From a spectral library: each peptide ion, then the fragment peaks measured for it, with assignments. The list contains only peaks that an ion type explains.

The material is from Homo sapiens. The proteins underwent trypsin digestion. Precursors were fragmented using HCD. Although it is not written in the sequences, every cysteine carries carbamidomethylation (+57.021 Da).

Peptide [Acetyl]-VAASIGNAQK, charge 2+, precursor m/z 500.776
114.092 31 a(1)
115.088 9 internal AA-28
129.103 24 y(1)-18
130.087 11 y(1)-17
142.087 33 b(1)
143.082 14 internal AA
147.113 19 y(1)
173.130 12 internal SI-28
201.124 5 internal SI
212.104 18 internal AAS-18
213.124 100 b(2)
230.114 13 internal AAS
243.110 7 internal GNA
257.162 3 y(2)-18
258.145 12 y(2)-17
275.173 10 y(2)
284.162 31 b(3)
346.209 10 y(3)
353.184 25 b(4)-18
359.199 3 y(7)^2+
371.194 7 b(4)
385.713 7 y(8)-18^2+
421.230 6 y(9)-18^2+
443.225 7 y(4)-17
460.252 10 y(4)
517.275 88 y(5)
630.359 44 y(6)
699.379 3 y(7)-18
700.364 13 y(7)-17
717.392 97 y(7)
771.409 3 y(8)-17
788.428 38 y(8)
841.458 6 y(9)-18
842.445 7 y(9)-17
859.465 36 y(9)
Confidence in the match: near certain

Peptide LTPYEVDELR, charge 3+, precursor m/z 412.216
102.055 35 imm E
112.087 5 imm R-17
136.075 57 imm Y
158.092 15 y(1)-17
175.118 63 y(1)
187.144 30 a(2)
197.128 7 b(2)-18
215.104 5 internal VD
215.138 20 b(2)
217.081 7 internal DE-28
233.128 59 internal PY-28
245.076 12 internal DE
261.123 44 internal PY
271.176 9 y(2)-17
288.202 68 y(2)
293.112 7 internal YE
294.179 9 b(3)-18
362.170 9 internal TPY
390.165 50 internal PYE
392.180 23 internal YEV
399.234 11 y(3)-18
417.244 49 y(3)
447.261 5 a(4)
475.254 6 b(4)
491.213 6 internal TPYE
514.261 6 y(4)-18
532.271 100 y(4)
586.286 14 b(5)-18
604.296 8 b(5)
631.340 28 y(5)
742.371 7 y(6)-18
760.381 15 y(6)
923.445 13 y(7)
Confidence in the match: near certain

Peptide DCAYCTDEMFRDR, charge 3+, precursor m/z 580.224
102.055 13 imm E
104.053 5 imm M
112.087 6 imm R-17
120.081 24 imm F
133.044 14 imm C(cam)
136.075 38 imm Y
175.119 42 y(1)
207.112 19 internal AY-28
217.082 6 internal TD
235.107 5 internal AY
245.076 5 internal DE
248.069 11 a(2)
276.065 26 b(2)
347.101 11 b(3)
362.681 5 y(5)^2+
427.202 31 y(6)^2+
484.718 6 y(7)^2+
535.237 15 y(8)^2+
575.299 5 y(4)-18
606.743 8 y(9)-17^2+
615.253 50 y(9)^2+
696.785 80 y(10)^2+
732.303 100 y(11)^2+
951.398 5 y(7)-17
Confidence in the match: near certain

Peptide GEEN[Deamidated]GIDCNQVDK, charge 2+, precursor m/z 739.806
101.071 5 imm Q
102.055 21 imm E
129.102 11 y(1)-18
130.086 8 y(1)-17
147.113 35 y(1)
159.076 50 a(2)
187.071 100 b(2)
245.075 8 internal EN[Deamidated]
262.139 50 y(2)
298.100 6 b(3)-18
316.113 7 b(3)
361.204 11 y(3)
582.251 11 y(10)^2+
603.305 18 y(5)
646.770 21 y(11)^2+
763.340 36 y(6)
861.336 7 y(7)-17
878.362 92 y(7)
991.440 35 y(8)
1048.464 20 y(9)
1163.493 51 y(10)
Confidence in the match: near certain